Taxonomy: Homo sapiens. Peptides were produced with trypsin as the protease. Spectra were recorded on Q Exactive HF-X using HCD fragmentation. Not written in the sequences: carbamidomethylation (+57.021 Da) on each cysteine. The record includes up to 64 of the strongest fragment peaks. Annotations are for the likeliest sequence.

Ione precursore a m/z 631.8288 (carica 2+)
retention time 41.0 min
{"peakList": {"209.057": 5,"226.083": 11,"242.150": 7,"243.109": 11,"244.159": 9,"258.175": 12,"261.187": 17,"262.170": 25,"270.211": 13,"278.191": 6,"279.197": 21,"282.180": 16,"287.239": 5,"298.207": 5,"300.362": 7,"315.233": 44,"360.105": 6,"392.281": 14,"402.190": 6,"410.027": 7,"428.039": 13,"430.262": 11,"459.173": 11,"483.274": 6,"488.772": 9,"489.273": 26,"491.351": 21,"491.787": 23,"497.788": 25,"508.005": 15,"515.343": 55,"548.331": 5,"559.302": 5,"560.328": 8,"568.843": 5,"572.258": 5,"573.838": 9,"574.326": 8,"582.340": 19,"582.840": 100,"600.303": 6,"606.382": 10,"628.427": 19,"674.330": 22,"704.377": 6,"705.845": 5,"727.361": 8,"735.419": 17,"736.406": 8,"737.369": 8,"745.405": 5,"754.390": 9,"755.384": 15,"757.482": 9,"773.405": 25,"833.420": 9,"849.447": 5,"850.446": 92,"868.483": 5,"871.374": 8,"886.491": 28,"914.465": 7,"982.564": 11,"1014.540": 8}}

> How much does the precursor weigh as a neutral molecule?
M = (m/z − 1.00728) × 2 = 1261.643 Da.

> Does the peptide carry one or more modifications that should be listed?
Yes, the peptide has phosphorylation on S1, a SILAC label on K3 and a SILAC label on K10.

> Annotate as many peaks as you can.
279.197 (y2 +QK(+4)) | 392.281 (y3 +L) | 491.351 (y4 +V) | 606.382 (y5 +D) | 735.419 (y6 +E) | 850.446 (y7 +D) | 982.564 (y8 +K(+4)) | 491.787 (y8++) | 548.331 (y9++ +L) | 871.374 (b7) | 261.187 (y2-H2O) | 262.170 (y2-NH3) | 833.420 (y7-NH3) | 483.274 (y8-NH3++) | 315.233 (b3-H3PO4) | 430.262 (b4-H3PO4) | 559.302 (b5-H3PO4) | 674.330 (b6-H3PO4) | 773.405 (b7-H3PO4) | 886.491 (b8-H3PO4) | 1014.540 (b9-H3PO4) | 582.840 (precursor-H3PO4++) | 242.150 (int. LQ) | 360.105 (int. DED) | 459.173 (int. DEDV)

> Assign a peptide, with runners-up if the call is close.
S(ph)LK(+4)DEDVLQK(+4)
ID confidence: high

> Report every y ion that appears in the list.
y2, y3, y4, y5, y6, y7, y8 and y9.

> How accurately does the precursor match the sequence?
Calculated m/z 631.8276 implies an error of +1.9 ppm.